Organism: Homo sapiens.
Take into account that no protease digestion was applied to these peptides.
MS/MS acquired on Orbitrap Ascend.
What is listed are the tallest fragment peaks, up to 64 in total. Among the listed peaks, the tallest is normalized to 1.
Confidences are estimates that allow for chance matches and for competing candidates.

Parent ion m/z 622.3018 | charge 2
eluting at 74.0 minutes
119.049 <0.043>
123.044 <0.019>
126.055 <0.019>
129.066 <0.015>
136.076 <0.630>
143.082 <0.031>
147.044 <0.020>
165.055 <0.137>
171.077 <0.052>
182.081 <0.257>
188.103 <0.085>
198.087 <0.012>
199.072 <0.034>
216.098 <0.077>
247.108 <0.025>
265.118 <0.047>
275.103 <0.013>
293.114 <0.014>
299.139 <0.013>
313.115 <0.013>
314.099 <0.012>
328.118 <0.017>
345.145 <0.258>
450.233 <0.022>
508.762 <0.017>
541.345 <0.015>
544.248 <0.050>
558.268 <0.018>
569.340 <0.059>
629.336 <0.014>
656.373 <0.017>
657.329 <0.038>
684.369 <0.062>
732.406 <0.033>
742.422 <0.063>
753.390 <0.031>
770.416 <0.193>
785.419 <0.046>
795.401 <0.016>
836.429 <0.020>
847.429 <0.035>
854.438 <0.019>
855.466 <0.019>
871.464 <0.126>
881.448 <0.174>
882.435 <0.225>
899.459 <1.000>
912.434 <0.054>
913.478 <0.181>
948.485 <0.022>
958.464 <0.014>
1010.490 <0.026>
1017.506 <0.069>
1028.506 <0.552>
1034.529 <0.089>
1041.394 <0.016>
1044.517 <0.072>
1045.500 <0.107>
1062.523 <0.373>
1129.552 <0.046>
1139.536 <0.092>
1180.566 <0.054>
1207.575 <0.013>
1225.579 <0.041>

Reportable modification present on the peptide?
The answer is no.

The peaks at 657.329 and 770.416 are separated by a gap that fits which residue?
Gap 113.087: leucine or isoleucine (L/I), residue mass 113.084.

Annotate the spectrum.
y1 = 182.081 | y2 = 345.145 | y7 = 913.478 | y8 = 1028.506 | y9 = 1129.552 | b2 = 216.098 | b5 = 544.248 | b6 = 657.329 | b7 = 770.416 | b8 = 899.459 | b8(2+) = 450.233 | b9 = 1062.523 | y8-H2O = 1010.490 | b2-H2O = 198.087 | b2-NH3 = 199.072 | b3-H2O = 313.115 | b3-NH3 = 314.099 | b7-NH3 = 753.390 | b8-H2O = 881.448 | b8-NH3 = 882.435 | b9-H2O = 1044.517 | b9-NH3 = 1045.500 | a2 = 188.103 | a6 = 629.336 | a7 = 742.422 | a8 = 871.464 | a9 = 1034.529 | EY-CO internal = 265.118 | EY-H2O internal = 275.103 | EY internal = 293.114 | Y immonium = 136.076

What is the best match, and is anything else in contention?
NTDGRLLEYY
Est. probability: 0.99

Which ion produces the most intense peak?
m/z 899.459, ion b8, the first 8 residues (NTDGRLLE), charge 1+.

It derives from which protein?
Olfactomedin-4 (OLFM4, Q6UX06), residues 294 to 303.